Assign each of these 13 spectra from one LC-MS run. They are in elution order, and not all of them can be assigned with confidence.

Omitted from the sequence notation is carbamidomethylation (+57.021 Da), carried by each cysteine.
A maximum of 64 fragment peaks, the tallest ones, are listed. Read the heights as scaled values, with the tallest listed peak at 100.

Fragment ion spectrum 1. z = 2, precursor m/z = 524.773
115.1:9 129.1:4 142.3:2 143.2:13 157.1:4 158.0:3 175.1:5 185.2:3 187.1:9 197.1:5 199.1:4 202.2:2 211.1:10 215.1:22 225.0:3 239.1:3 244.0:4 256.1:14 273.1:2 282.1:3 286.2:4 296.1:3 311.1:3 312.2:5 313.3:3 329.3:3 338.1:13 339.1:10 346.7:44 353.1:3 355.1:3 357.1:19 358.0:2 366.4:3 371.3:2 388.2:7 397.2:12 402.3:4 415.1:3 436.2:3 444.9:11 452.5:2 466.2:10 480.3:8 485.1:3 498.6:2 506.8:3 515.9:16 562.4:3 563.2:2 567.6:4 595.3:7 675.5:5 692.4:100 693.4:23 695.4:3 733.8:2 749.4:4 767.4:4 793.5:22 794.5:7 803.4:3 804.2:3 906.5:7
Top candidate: AALTPEQYR
Confidence in the match: near certain, 99%
Calculated monoisotopic mass: 1047.5349 Da; Share of listed intensity explained: 60%; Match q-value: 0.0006
Fragment assignments:
115.1  a(2)
143.2  b(2)
157.1  y(1)-H2O
175.1  y(1)
256.1  b(3)
338.1  y(2)
346.7  y(5)^2+
357.1  b(4)
358.0  b(4) iso1
397.2  y(6)^2+
436.2  b(5)-H2O
444.9  y(7)-H2O^2+
466.2  y(3)
515.9  precursor-H2O^2+
595.3  y(4)
692.4  y(5)
793.5  y(6)
794.5  y(6) iso1
906.5  y(7)

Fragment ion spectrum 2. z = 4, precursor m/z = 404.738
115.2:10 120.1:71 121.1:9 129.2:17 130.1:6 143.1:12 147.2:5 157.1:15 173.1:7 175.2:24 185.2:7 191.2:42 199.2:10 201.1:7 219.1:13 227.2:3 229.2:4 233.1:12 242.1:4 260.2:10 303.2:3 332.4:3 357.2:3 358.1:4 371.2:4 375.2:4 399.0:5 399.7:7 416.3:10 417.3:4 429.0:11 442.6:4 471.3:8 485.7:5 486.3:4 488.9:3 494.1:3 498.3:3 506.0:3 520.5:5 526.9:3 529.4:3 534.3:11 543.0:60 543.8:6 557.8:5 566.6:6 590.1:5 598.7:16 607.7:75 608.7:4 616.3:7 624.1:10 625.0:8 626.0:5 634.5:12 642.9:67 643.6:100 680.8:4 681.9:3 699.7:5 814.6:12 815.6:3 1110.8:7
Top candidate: AFIAENRPTSLLKR
Confidence in the match: near certain, 99%
Calculated monoisotopic mass: 1614.9206 Da; Share of listed intensity explained: 53%; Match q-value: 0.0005
Fragment assignments:
120.1  F immonium
157.1  y(1)-H2O
175.2  y(1)
191.2  a(2)
201.1  b(2)-H2O
219.1  b(2)
303.2  y(2)
416.3  y(3)
417.3  y(3) iso1
429.0  y(11)^3+
529.4  y(4)
534.3  y(9)-H2O^2+ or y(9)-NH3^2+
543.0  y(9)^2+
607.7  y(10)^2+
616.3  y(5)
642.9  y(11)^2+
814.6  y(7)
815.6  y(7) iso1

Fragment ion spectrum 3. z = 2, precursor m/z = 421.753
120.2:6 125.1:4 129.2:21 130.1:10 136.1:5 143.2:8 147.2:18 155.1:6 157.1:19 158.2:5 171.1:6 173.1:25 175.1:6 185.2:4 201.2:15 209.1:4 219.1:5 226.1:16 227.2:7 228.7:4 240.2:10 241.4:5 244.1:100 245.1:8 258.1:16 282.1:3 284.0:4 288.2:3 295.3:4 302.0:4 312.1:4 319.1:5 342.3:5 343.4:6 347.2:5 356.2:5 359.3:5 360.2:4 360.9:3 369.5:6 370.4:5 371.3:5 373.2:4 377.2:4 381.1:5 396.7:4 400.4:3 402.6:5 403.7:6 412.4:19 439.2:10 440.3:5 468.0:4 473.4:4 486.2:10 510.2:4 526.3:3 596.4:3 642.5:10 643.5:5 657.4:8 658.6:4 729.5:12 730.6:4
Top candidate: LSGLLDPK
Confidence in the match: near certain, 99%
Calculated monoisotopic mass: 841.4909 Da; Share of listed intensity explained: 47%; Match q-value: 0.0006
Fragment assignments:
129.2  y(1)-H2O
147.2  y(1)
173.1  a(2)
201.2  b(2)
226.1  y(2)-H2O
240.2  b(3)-H2O
244.1  y(2)
258.1  b(3)
359.3  y(3)
642.5  y(6)
643.5  y(6) iso1
729.5  y(7)
730.6  y(7) iso1

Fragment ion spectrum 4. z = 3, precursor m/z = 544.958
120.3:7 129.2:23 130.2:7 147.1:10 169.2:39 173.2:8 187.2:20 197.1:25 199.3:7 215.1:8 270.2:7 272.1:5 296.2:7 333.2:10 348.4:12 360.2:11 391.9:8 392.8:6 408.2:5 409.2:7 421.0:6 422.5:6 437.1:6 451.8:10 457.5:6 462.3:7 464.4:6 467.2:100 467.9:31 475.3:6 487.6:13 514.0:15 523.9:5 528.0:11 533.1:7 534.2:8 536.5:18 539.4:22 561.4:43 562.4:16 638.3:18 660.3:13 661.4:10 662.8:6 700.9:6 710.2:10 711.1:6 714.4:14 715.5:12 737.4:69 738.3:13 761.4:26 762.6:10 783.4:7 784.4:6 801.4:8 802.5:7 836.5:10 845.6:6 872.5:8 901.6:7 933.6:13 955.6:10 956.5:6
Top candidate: TIRPMDSATVVESVK
Confidence in the match: near certain, 99%
Calculated monoisotopic mass: 1631.8553 Da; Share of listed intensity explained: 30%; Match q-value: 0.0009
Fragment assignments:
147.1  y(1)
187.2  a(2)
197.1  b(2)-H2O
215.1  b(2)
333.2  y(3)
462.3  y(4)
487.6  b(9)^2+
528.0  b(10)-H2O^2+
561.4  y(5)
562.4  y(5) iso1
660.3  y(6)
710.2  y(13)^2+
714.4  b(6)
761.4  y(7)
762.6  y(7) iso1
783.4  b(7)-H2O
801.4  b(7)
872.5  b(8)

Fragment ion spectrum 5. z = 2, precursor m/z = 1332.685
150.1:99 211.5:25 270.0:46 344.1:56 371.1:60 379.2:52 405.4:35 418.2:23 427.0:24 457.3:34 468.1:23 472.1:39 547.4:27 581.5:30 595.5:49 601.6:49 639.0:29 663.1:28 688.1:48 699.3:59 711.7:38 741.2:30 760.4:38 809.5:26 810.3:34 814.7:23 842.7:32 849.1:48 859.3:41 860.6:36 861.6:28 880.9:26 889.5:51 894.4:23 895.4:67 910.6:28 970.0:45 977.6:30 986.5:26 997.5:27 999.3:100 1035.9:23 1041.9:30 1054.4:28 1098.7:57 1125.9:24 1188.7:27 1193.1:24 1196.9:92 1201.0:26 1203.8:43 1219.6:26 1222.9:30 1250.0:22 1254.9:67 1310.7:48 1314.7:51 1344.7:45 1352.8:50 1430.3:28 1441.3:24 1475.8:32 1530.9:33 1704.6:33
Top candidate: SGQPVTVGPLAGTGQGADATRGPALEEK
Confidence in the match: toss-up, 60%
Fragment assignments:
405.4  y(3)
970.0  y(20)^2+
1098.7  y(23)^2+
1196.9  y(25)^2+
1222.9  b(14)
1314.7  y(13)

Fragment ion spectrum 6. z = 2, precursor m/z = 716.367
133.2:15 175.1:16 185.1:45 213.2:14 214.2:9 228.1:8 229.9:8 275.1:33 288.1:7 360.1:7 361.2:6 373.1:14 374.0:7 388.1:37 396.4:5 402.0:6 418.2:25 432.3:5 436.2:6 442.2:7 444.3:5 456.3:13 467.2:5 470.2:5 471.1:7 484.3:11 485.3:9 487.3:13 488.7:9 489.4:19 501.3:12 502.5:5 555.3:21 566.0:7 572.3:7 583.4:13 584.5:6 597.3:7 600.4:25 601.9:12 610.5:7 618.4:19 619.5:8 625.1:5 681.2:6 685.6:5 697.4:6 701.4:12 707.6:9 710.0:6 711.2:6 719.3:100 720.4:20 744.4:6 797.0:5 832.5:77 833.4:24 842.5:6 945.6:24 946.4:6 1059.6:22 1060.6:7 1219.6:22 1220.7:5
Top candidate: LVCNLITEAGADR
Confidence in the match: near certain, 99%
Calculated monoisotopic mass: 1430.7188 Da; Share of listed intensity explained: 63%; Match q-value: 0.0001
Fragment assignments:
175.1  y(1)
185.1  a(2)
213.2  b(2)
360.1  y(7)^2+
373.1  b(3)
418.2  y(4)
470.2  b(4)-NH3
487.3  b(4)
489.4  y(5)
572.3  a(5)
583.4  b(5)-NH3
584.5  b(5)-NH3 iso1
600.4  b(5)
610.5  y(11)^2+
618.4  y(6)
619.5  y(6) iso1
701.4  y(7)-H2O
707.6  precursor-H2O^2+
719.3  y(7)
720.4  y(7) iso1
832.5  y(8)
833.4  y(8) iso1
945.6  y(9)
946.4  y(9) iso1
1059.6  y(10)
1060.6  y(10) iso1
1219.6  y(11)
1220.7  y(11) iso1

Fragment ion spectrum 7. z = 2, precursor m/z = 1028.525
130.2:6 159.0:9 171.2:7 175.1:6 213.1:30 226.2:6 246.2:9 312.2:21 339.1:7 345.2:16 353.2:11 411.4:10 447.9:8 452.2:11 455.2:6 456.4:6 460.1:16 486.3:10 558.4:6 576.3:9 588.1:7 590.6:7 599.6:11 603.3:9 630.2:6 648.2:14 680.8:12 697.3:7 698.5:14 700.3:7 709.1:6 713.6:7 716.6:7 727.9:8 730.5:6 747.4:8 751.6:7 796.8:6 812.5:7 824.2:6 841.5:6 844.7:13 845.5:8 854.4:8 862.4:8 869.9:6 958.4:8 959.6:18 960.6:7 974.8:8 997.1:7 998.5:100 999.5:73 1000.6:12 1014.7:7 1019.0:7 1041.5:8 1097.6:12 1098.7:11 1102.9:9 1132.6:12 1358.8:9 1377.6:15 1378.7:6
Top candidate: VLVVSAEGGM[+15.9949]VPGPSAEDVAR
Confidence in the match: near certain, 99%
Calculated monoisotopic mass: 2055.0307 Da; Share of listed intensity explained: 48%; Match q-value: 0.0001
Fragment assignments:
175.1  y(1)
213.1  b(2)
246.2  y(2)
312.2  b(3)
345.2  y(3)
411.4  b(4)
460.1  y(4)
698.5  b(7)
730.5  y(7)-NH3
747.4  y(7)
812.5  b(9)
959.6  b(10)
960.6  b(10) iso1
998.5  y(10)
999.5  y(10) iso1
1097.6  y(11)
1358.8  y(14)

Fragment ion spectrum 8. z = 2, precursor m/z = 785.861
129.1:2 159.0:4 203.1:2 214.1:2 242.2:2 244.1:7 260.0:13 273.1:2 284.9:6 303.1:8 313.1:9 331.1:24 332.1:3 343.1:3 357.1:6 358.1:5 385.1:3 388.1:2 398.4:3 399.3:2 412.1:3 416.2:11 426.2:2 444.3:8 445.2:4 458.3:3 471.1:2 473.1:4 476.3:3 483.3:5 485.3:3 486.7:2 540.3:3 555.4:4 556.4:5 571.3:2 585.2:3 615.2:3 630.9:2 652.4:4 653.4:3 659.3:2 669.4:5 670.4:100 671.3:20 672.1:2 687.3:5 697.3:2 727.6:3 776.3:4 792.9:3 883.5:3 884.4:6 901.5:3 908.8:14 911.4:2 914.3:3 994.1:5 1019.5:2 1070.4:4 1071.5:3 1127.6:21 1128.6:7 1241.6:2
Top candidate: SDGAIGWVDPPGERD
Confidence in the match: near certain, 99%
Calculated monoisotopic mass: 1569.7059 Da; Share of listed intensity explained: 65%; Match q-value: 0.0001
Fragment assignments:
159.0  W immonium
203.1  b(2)
242.2  b(3)-H2O
260.0  b(3)
273.1  y(2)-NH3
303.1  a(4)
313.1  b(4)-H2O
331.1  b(4)
416.2  a(5)
426.2  b(5)-H2O
444.3  b(5)
458.3  y(4)-H2O
476.3  y(4)
483.3  b(6)-H2O
652.4  y(6)-H2O
659.3  a(7)
670.4  y(6)
671.3  y(6) iso1
687.3  b(7)
883.5  b(9)-H2O
884.4  y(8)
901.5  b(9)
1127.6  y(10)
1128.6  y(10) iso1

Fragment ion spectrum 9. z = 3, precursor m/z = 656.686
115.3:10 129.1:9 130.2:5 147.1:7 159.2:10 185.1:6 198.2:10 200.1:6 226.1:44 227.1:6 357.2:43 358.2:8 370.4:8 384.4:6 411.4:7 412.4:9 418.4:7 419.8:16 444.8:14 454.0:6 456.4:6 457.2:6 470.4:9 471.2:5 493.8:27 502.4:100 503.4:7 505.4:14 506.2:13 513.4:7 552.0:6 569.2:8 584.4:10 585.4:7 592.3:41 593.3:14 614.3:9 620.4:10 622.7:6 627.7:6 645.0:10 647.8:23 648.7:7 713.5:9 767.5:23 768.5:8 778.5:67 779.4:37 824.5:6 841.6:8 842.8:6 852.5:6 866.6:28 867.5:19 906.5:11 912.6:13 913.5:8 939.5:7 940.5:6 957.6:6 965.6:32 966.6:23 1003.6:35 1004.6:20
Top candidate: ALLAHNFVVPQWSSAATR
Confidence in the match: near certain, 99%
Calculated monoisotopic mass: 1967.0377 Da; Share of listed intensity explained: 54%; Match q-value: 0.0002
Fragment assignments:
159.2  W immonium
185.1  b(2)
384.4  b(7)^2+
418.4  y(4)
454.0  y(8)^2+
502.4  y(9)^2+
505.4  y(5)
592.3  y(6)
593.3  y(6) iso1
620.4  b(6)
767.5  b(7)
768.5  b(7) iso1
778.5  y(7)
779.4  y(7) iso1
866.6  b(8)
867.5  b(8) iso1
906.5  y(8)
965.6  b(9)
966.6  b(9) iso1
1003.6  y(9)
1004.6  y(9) iso1

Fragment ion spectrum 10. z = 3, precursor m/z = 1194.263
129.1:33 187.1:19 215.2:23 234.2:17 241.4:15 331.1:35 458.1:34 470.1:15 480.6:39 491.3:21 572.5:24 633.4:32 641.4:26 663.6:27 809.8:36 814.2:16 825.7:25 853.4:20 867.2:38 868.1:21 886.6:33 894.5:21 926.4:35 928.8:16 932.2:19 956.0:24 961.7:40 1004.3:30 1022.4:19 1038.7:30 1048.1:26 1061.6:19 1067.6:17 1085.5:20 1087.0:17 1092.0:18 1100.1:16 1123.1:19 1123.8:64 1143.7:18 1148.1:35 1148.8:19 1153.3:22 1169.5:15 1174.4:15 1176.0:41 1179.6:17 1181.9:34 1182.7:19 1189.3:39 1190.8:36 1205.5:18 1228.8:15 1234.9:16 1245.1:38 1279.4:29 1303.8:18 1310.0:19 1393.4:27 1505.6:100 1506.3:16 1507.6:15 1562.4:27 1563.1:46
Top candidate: TIKDNPQEVFLIEGYTDAVGSDIDNLSLSDRR
Confidence in the match: very likely, 90%
Calculated monoisotopic mass: 3579.7693 Da; Share of listed intensity explained: 30%; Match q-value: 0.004
Fragment assignments:
187.1  a(2)
215.2  b(2)
331.1  y(2)
458.1  b(4)
480.6  y(8)^2+
867.2  y(16)^2+
926.4  b(8)
928.8  y(25)^3+
1067.6  b(19)^2+
1087.0  b(20)-H2O^2+
1092.0  y(20)^2+
1123.1  y(30)^3+
1148.1  y(21)^2+
1205.5  y(22)^2+
1303.8  y(11)
1505.6  y(27)^2+
1562.4  y(28)^2+

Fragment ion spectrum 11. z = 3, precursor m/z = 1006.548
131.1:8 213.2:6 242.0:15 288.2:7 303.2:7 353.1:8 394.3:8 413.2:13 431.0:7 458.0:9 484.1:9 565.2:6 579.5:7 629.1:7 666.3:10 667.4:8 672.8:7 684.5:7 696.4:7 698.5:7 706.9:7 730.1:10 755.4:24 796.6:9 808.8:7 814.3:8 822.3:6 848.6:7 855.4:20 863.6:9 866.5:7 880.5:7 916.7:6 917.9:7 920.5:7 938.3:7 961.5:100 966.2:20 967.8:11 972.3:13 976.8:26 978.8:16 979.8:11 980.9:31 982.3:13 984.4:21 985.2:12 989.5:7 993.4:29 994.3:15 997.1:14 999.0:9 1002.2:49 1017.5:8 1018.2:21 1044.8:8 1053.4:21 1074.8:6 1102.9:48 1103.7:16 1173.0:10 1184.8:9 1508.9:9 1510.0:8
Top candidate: IQWDASIVALPDSLPINAETGKPLAELR
Confidence in the match: very likely, 90%
Calculated monoisotopic mass: 3016.6233 Da; Share of listed intensity explained: 35%; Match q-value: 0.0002
Fragment assignments:
242.0  b(2)
288.2  y(2)
698.5  y(6)
755.4  b(14)^2+ or y(14)^2+
814.3  b(7)
855.4  y(16)^2+
866.5  y(8)-NH3
961.5  y(18)^2+
984.4  y(9) or b(9)
1053.4  y(20)^2+
1102.9  y(21)^2+
1184.8  y(11)
1508.9  y(14)
1510.0  y(14) iso1

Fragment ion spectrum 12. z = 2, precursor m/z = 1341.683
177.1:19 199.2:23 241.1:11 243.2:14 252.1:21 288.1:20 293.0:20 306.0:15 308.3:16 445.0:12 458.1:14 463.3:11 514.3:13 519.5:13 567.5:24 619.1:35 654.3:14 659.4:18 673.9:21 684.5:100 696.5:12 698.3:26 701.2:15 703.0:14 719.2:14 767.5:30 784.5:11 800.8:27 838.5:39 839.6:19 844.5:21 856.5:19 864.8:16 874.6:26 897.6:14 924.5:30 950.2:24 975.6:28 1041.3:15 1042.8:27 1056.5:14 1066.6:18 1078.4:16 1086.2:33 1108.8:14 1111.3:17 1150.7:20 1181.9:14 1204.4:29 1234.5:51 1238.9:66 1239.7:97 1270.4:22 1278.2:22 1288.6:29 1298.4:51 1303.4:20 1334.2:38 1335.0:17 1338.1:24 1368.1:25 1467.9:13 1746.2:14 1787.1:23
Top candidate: [-17.0265]-QSVSEAVTALDMTGAPVVVFVHAGTGR
Confidence in the match: very likely, 90%
Calculated monoisotopic mass: 2681.3483 Da; Share of listed intensity explained: 26%; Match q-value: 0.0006
Fragment assignments:
199.2  b(2)
514.3  b(5)
567.5  b(6)-H2O
684.5  b(7)
767.5  b(8)-H2O
838.5  b(9)-H2O
844.5  y(8)
856.5  b(9)
1042.8  y(10)
1056.5  a(11)
1066.6  b(11)-H2O
1238.9  y(12)
1467.9  y(15)

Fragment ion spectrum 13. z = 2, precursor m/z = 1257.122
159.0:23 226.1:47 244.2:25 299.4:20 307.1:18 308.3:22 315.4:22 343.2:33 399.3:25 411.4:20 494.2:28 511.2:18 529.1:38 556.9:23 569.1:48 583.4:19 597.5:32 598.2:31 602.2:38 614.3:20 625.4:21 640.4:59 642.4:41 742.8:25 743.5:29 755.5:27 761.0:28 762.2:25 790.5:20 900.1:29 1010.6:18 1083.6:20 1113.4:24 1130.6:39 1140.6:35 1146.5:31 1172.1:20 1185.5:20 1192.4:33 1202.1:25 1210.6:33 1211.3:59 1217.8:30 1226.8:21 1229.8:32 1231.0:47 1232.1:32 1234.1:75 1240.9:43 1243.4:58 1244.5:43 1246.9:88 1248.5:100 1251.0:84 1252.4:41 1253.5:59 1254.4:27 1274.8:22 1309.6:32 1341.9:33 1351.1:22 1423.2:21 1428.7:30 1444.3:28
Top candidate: ATAVWLVENTSLAFEQIADFCK
Confidence in the match: very likely, 90%
Calculated monoisotopic mass: 2512.2308 Da; Share of listed intensity explained: 25%; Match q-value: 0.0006
Fragment assignments:
159.0  W immonium
226.1  b(3)-H2O
244.2  b(3)
307.1  y(2)
343.2  b(4)
511.2  b(5)-H2O
529.1  b(5)
569.1  y(4)
614.3  a(6)
640.4  y(5)
642.4  b(6)
1010.6  y(8)
1248.5  precursor-H2O^2+
1341.9  y(11)
1428.7  y(12)

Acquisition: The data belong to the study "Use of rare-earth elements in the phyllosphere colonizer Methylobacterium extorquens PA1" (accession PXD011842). The sample under study is from Methylorubrum extorquens PA1. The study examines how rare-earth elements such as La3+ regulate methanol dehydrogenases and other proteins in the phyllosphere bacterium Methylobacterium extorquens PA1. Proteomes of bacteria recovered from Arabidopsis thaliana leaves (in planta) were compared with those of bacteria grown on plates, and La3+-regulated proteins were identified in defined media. Sample details: strain: PA1; material: bacterial cells; setting: in planta (Arabidopsis thaliana phyllosphere). Digest: trypsin. Spectra were recorded on Orbitrap Fusion using HCD fragmentation. MS2 resolution: low (0.5 m/z tolerance).